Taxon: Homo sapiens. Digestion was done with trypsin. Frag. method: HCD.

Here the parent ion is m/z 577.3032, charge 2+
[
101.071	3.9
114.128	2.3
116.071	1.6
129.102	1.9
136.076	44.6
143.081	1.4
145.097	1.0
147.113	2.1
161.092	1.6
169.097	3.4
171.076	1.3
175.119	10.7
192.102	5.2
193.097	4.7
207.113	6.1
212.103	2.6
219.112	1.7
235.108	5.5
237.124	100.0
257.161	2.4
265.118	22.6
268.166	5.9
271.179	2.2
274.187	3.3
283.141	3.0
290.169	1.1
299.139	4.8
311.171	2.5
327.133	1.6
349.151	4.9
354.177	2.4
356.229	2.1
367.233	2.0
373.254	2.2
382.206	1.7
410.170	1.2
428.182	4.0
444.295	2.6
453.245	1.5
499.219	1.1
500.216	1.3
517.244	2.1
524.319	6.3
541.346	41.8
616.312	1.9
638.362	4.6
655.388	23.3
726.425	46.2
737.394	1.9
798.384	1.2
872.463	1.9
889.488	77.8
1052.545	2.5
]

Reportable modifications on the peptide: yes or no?
No modification to report.

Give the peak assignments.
{"237.124": "a2", "889.488": "y8", "726.425": "y7", "136.076": "Imm-Y", "541.346": "y5", "655.388": "y6", "265.118": "b2", "175.119": "y1", "524.319": "y5-NH3", "207.113": "YA-CO internal", "268.166": "PAV internal", "235.108": "YA internal", "349.151": "YAN internal", "299.139": "YY-CO internal", "638.362": "y6-NH3", "428.182": "b3", "169.097": "PA internal", "274.187": "y2", "283.141": "ANP internal", "212.103": "NP internal", "444.295": "y4", "1052.545": "y9", "354.177": "ANPA internal", "257.161": "y2-NH3", "271.179": "y5^2+", "373.254": "y3", "356.229": "y3-NH3", "367.233": "PAVV internal", "872.463": "y8-NH3", "382.206": "NPAV internal", "327.133": "YY internal", "410.170": "b3-H2O", "499.219": "b4"}

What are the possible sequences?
{"TYYANPAVVR": "almost certain, 99%"}

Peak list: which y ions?
y1, y2, y3, y4, y5, y6, y7, y8 and y9.

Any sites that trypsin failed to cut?
Zero.

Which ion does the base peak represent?
That peak, m/z 237.124, is a2: the first 2 residues (TY), charge 1+, minus CO.